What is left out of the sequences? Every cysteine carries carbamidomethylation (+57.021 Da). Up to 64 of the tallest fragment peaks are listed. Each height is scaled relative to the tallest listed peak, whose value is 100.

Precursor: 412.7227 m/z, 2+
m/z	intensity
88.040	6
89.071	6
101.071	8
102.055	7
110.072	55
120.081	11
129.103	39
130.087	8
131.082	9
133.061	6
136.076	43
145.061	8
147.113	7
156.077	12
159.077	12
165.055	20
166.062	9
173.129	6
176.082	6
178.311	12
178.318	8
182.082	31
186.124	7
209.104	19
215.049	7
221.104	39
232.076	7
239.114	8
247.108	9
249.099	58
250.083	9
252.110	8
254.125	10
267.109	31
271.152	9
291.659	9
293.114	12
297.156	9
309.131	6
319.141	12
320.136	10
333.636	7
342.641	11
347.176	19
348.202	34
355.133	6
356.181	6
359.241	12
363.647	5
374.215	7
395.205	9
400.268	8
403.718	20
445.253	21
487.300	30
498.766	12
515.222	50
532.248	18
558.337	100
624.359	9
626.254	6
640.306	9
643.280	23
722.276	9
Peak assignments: y3 at 359.241, y4 at 487.300, y5 at 558.337, y6(2+) at 348.202, b2 at 267.109, b6(2+) at 347.176, b2-H2O at 249.099, b3-H2O at 320.136, a1 at 102.055, a2 at 239.114, parent-H2O(2+) at 403.718, imm Q at 101.071, imm H at 110.072
Peptide candidates:
1) EHAQARL 99%
Modifications: none
Calculated mass: 823.4300 Da
Error: +1.0 ppm
Bond coverage: 5 of 6
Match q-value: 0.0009
Protein's organism: Homo sapiens
Residues the ladder does not order: A5-R6

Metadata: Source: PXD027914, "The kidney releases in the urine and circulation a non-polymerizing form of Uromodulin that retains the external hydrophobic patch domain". The sample originates from Homo sapiens. The sample: method: Orbitrap Fusion Lumos, chymotrypsin digest, EThcD. Proteins were subjected to digestion with chymotrypsin. How were the ions fragmented? By HCD.